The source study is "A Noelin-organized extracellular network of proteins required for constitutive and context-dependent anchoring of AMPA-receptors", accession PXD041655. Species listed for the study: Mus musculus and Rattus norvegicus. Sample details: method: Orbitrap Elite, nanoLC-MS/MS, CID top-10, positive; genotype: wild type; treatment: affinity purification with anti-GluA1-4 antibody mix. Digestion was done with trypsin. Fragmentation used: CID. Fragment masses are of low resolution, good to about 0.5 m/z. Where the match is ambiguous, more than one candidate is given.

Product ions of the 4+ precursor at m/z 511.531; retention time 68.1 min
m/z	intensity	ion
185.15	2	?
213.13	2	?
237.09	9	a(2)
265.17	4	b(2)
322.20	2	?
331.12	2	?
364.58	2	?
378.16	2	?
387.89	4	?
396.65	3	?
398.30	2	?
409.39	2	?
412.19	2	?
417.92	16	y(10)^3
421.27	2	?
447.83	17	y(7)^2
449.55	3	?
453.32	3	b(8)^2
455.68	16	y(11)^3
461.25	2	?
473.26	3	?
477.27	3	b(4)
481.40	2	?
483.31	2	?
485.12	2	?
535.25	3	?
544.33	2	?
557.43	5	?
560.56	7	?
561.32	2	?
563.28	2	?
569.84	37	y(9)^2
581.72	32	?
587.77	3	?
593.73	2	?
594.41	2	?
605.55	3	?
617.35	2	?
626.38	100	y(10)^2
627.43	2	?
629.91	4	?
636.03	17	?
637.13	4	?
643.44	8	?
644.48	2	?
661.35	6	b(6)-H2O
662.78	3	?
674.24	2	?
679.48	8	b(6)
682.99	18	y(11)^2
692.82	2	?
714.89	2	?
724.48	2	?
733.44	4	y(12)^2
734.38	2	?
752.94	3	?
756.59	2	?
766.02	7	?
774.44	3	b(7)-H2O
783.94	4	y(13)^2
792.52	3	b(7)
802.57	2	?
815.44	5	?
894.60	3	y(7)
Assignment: TYIVTTILEDPYVM[Oxidation]LKK
Reliability: confident
PTMs: oxidation on M14; Theoretical neutral mass: 2042.1010 Da; Matched intensity: 59%; Backbone bonds with an ion: 7 of 16